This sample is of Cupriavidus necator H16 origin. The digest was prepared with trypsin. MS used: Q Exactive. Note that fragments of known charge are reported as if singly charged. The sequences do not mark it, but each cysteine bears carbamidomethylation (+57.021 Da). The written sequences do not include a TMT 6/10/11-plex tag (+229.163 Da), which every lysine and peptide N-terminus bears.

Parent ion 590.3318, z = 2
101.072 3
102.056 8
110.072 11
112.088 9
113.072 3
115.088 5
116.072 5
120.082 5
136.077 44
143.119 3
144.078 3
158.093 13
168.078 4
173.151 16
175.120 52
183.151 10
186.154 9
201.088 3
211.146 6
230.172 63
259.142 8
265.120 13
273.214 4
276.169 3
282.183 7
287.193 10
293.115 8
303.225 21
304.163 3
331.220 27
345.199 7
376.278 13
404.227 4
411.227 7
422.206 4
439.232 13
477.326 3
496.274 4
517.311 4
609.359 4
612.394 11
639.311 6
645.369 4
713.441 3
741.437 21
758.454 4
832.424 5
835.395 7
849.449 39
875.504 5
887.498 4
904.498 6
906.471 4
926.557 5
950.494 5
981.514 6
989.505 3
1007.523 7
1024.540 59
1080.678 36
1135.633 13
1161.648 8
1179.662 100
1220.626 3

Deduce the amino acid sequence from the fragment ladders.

A neutral mass of 1178.649 Da follows from the precursor at m/z 590.3318 with charge 2+.

The y series goes from the C-terminus, and its starting value is water plus a proton (19.018):
y1 175.120: +156.102 = R
y2 276.169: +101.049 = T
y3 439.232: +163.063 = Y
y5 639.311: +200.079 = a gap, perhaps A + E
y7 849.449: +210.138 = a gap, perhaps L/I + P
Intact peptide (MH+) less the final y ion: 330.21 = T with the terminal +229.16

b series from the N-terminal end, starting value H+ (1.007):
b1 331.220: +330.213 = T with the terminal +229.16
b? 612.394: +281.174 = an unassigned stretch
b? 741.437: +129.043 = E
b? 904.498: +163.061 = Y
From the end of the b ladder to the whole peptide (MH+, less water): 257.15 = a gap, perhaps R + T

Between the cleavages of b 612.394 and y 639.311, by the precursor mass: 71.04 = A

So far the sequence reads T{210.138}AEYTR, with masses in place of the unread parts.

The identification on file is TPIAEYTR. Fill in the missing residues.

- PI: calculated 210.137, observed 210.138
Total: 1178.650 Da calculated, 1178.649 Da from the precursor.

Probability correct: 99%
What each peak is:
- 102.056: E immonium
- 112.088: R-NH3 immonium
- 136.077: Y immonium
- 158.093: y1-NH3
- 175.120: y1
- 230.172: intact tag
- 259.142: y2-NH3
- 276.169: y2
- 282.183: int(PIA)
- 303.225: a1
- 331.220: b1
- 411.227: int(PIAE)
- 422.206: y3-NH3
- 439.232: y3
- 612.394: b4
- 639.311: y5
- 713.441: a5
- 741.437: b5
- 832.424: y7-NH3
- 849.449: y7
- 904.498: b6
- 1179.662: precursor